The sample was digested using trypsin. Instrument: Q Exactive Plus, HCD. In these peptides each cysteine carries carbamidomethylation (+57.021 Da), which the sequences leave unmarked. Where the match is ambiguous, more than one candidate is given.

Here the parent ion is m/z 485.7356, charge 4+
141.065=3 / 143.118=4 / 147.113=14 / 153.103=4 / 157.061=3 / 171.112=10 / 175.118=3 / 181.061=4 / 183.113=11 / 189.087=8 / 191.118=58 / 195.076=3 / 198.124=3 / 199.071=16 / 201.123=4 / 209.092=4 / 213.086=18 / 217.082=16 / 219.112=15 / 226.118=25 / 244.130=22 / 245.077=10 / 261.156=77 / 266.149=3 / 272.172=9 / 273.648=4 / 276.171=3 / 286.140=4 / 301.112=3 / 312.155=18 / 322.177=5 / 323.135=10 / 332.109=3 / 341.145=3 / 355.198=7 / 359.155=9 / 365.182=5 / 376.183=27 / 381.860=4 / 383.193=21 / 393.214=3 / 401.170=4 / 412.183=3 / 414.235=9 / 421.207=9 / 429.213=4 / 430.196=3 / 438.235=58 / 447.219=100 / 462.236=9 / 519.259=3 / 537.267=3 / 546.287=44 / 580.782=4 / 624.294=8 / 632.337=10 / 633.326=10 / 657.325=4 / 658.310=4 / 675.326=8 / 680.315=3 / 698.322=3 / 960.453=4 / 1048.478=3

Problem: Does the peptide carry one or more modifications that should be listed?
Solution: Modifications to report: none.

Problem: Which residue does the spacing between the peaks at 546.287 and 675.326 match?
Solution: The peaks are 129.039 apart, matching glutamate (E) with residue mass 129.043.

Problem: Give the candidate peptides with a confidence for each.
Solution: AFKDGLKDESSSEVADNK
Probability: 99%

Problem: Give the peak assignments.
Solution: 143.118 (int. GL-CO), 147.113 (y1+), 171.112 (int. GL), 189.087 (int. ES-CO), 191.118 (a2+), 199.071 (int. ES-H2O), 217.082 (int. ES), 219.112 (b2+), 244.130 (y2-NH3+), 245.077 (int. DE), 261.156 (y2+), 273.648 (y5++), 276.171 (int. FK), 286.140 (int. DGL), 301.112 (int. ADN), 332.109 (int. DES), 359.155 (y3-NH3+), 376.183 (y3+), 414.235 (int. KDGL), 429.213 (y4-H2O+), 430.196 (y4-NH3+), 438.235 (b8++), 447.219 (y4+), 462.236 (b4+), 519.259 (b5+), 537.267 (b10-H2O++), 546.287 (y5+), 580.782 (b11-H2O++), 624.294 (b12-H2O++), 632.337 (b6+), 657.325 (y6-H2O+), 675.326 (y6+)

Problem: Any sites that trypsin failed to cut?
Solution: Missed cleavages: 2; C-terminal to K3 and K7.

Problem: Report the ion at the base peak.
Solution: m/z 447.219 is due to y4+, that is, the last 4 residues (ADNK), charge 1+.

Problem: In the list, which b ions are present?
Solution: b2, b4, b5, b6 and b8.